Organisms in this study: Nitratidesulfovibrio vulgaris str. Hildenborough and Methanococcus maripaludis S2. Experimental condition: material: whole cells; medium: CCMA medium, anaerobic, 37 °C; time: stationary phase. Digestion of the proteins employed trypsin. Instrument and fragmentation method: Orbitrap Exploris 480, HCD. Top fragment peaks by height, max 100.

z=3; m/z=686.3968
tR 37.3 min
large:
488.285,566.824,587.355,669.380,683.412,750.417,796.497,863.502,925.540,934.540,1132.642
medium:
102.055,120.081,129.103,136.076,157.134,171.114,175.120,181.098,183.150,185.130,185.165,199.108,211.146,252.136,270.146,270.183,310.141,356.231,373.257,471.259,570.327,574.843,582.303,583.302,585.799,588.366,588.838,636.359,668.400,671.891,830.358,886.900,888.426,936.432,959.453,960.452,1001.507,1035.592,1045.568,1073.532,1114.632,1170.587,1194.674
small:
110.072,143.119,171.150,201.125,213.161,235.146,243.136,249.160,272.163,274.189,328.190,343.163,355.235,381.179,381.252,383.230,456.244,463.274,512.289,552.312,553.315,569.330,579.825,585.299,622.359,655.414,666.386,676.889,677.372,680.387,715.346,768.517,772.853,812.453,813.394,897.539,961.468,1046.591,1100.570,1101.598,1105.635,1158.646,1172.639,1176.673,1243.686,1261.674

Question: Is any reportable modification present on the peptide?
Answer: No.

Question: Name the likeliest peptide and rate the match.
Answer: KVQDVLIEPTAIYVDVVR (prob. 99%)

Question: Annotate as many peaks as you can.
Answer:
* 750.42 = y6
* 925.54 = b8
* 863.50 = y7
* 587.36 = y5
* 683.41 = b6
* 1132.64 = y10
* 796.50 = b7
* 934.54 = y8
* 488.29 = y4
* 566.82 = y10++
* 1035.59 = y9
* 175.12 = y1
* 136.08 = immonium Y
* 570.33 = b5
* 102.06 = immonium E
* 181.10 = int. PT-H2O
* 171.11 = int. PT-CO
* 1194.67 = b11
* 373.26 = y3
* 199.11 = int. PT
* 252.14 = int. PTA-H2O
* 157.13 = int. AI-CO
* 211.15 = b2-NH3
* 1114.63 = y10-H2O
* 270.15 = int. PTA
* 185.13 = int. AI
* 471.26 = b4
* 588.84 = b11-H2O++
* 356.23 = b3
* 185.17 = int. VL-CO
* 456.24 = int. QDVL
* 553.32 = b10-H2O++
* 1261.67 = y11
* 213.16 = int. VL
* 655.41 = a6
* 897.54 = a8
* 343.16 = int. VQD
* 552.31 = b5-H2O
* 243.14 = int. IE
* 1176.67 = b11-H2O
* 666.39 = b6-NH3
* 383.23 = int. PTAI
* 1105.64 = b10-H2O
* 328.19 = int. DVL
* 680.39 = precursor-H2O+++
* 274.19 = y2
* 463.27 = b8++

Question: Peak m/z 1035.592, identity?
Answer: m/z 1035.592 = y9; the last 9 residues (TAIYVDVVR), charge 1+.

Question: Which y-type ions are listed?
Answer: y1, y2, y3, y4, y5, y6, y7, y8, y9, y10 and y11.